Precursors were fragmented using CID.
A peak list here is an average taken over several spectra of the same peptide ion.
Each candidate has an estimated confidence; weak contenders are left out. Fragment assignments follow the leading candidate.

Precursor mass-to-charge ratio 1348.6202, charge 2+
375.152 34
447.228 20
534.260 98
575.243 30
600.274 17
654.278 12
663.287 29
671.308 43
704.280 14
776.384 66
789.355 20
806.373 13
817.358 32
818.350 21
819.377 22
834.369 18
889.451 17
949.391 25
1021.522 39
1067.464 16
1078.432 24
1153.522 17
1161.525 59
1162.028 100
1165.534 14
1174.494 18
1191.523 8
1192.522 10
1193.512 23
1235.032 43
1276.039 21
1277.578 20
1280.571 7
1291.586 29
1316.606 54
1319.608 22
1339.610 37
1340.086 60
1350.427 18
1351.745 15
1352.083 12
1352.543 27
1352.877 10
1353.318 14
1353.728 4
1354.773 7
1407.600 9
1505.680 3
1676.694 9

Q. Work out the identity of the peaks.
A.
447.228: y_3
534.260: y_4
776.384: y_6
889.451: y_7
1277.578: y_10
1505.680: y_12
1161.525: y_19^2
1235.032: y_20^2
1291.586: y_21^2
600.274: b_5
671.308: b_6
834.369: b_7
949.391: b_8
1078.432: b_9
1191.523: b_10
654.278: b_6-NH3
1174.494: b_10-NH3
1676.694: b_14-NH3
806.373: a_7
1316.606: prec-CH4SO^2
1339.610: prec-H2O^2
1340.086: prec-NH3^2
575.243: int PQAYD
704.280: int PQAYDE
1162.028: y_19^2 iso1
1192.522: b_10 iso1

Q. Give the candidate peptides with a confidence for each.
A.
1. NLM[+15.9949]PQAYDELVENC[+57.0215]NILESHYK	confident, 99%

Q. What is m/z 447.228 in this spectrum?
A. The peak at m/z 447.228 is assigned to y_3, which represents the last 3 residues (HYK), charge 1+.

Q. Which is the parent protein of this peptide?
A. Pyruvate, phosphate dikinase 1, chloroplastic (PPDK1, P11155), residues 370 to 391.

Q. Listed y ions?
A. y3, y4, y6, y7, y10, y12, y19, y20 and y21.